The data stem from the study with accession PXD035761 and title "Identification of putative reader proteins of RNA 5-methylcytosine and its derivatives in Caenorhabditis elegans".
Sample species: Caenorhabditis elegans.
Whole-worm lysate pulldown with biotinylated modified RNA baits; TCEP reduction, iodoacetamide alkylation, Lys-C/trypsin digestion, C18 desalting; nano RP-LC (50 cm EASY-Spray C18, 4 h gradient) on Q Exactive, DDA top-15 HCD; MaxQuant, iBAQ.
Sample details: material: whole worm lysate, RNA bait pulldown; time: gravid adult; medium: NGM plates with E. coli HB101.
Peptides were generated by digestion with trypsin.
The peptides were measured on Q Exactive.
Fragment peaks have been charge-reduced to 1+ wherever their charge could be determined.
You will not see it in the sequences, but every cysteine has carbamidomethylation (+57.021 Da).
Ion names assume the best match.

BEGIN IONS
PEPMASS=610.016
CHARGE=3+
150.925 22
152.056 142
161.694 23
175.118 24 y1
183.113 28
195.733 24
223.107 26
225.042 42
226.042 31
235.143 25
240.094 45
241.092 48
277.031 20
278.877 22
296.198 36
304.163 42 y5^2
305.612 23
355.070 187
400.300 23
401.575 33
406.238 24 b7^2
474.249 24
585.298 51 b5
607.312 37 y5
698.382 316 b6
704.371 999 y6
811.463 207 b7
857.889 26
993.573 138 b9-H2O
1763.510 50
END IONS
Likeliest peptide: RVEEAIIVTLPPATYR
Reliability: 0.90
Modifications: none
Elemental formula: C83H138N22O24
Share of listed intensity explained: 67%
Backbone bonds with an ion: 6 of 15
Protein: Ribosome biogenesis regulatory protein homolog (rrsr-1, Q9XVT0)
Protein positions: 59-74
Taxon: Caenorhabditis elegans
Neutral mass: 1827.026 Da